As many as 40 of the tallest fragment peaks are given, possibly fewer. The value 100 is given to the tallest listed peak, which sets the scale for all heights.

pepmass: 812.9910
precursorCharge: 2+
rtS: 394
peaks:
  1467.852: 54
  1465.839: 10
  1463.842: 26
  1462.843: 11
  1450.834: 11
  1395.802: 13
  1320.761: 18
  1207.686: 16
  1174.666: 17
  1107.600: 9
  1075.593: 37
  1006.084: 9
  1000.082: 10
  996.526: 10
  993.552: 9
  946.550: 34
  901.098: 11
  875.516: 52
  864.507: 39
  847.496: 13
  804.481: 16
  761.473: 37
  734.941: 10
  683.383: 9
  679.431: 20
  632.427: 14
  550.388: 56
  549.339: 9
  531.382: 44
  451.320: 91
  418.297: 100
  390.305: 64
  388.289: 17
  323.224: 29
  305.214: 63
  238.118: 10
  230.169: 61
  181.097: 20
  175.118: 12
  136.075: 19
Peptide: [TMTpro]-LLTENAEVK[TMTpro] 99%
Mods: a TMTpro tag on the N-terminus and a TMTpro tag on K9
Calculated monoisotopic mass: 1623.9693 Da
Error: -1.1 ppm
Intensity explained: 64%
Bonds covered: 8 of 8
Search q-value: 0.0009
Cleavage: one end was not made by the enzyme
Labelled peaks:
305.214 intact tag
390.305 a1
418.297 b1
451.320 y1
531.382 b2
550.388 y2
632.427 b3
679.431 y3
761.473 b4
804.481 parent-NH3++
864.507 y5
875.516 b5
946.550 b6
993.552 y6
1075.593 b7
1174.666 b8
1207.686 y8

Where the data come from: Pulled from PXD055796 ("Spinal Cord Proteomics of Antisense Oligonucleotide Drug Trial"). The sample was sourced from Homo sapiens. Sample details: run type: fraction series; material: spinal cord tissue; extract: high-pH reversed-phase peptide fraction; fraction: 86. Digestion enzyme: trypsin. Mass spectrometer Orbitrap Astral, fragmentation HCD.